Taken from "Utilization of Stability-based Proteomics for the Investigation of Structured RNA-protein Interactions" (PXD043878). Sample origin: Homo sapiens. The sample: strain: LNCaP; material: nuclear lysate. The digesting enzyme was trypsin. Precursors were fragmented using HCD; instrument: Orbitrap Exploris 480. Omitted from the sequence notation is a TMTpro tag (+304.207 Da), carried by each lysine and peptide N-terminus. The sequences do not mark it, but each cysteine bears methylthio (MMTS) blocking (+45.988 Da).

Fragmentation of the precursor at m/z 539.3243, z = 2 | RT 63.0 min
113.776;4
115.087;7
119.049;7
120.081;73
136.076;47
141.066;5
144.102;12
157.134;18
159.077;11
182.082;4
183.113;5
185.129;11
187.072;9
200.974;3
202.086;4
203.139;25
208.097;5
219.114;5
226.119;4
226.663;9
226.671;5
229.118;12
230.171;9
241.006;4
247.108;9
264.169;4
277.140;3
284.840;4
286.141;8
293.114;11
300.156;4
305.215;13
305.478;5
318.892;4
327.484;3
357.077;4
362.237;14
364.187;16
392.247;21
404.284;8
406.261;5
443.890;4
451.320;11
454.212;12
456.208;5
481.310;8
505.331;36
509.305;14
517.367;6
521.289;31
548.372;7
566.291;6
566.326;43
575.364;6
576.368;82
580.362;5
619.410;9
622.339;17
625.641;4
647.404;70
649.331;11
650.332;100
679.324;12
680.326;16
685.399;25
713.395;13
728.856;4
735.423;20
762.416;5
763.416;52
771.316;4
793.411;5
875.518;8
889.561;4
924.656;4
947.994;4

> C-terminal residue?
L/I, that is, leucine or isoleucine.

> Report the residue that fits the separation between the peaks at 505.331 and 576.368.
The interval measures 71.037 and matches alanine (A), residue mass 71.037.

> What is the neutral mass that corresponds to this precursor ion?
That works out to 1076.634 Da: (m/z − 1.00728) × 2.

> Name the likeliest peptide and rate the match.
SLAALDAL, 0.90

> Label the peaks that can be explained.
  185.129 y2-H2O
  203.139 y2
  300.156 y3-H2O
  305.215 whole tag
  392.247 b1
  505.331 b2
  548.372 a3
  576.368 b3
  619.410 a4
  647.404 b4
  875.518 b6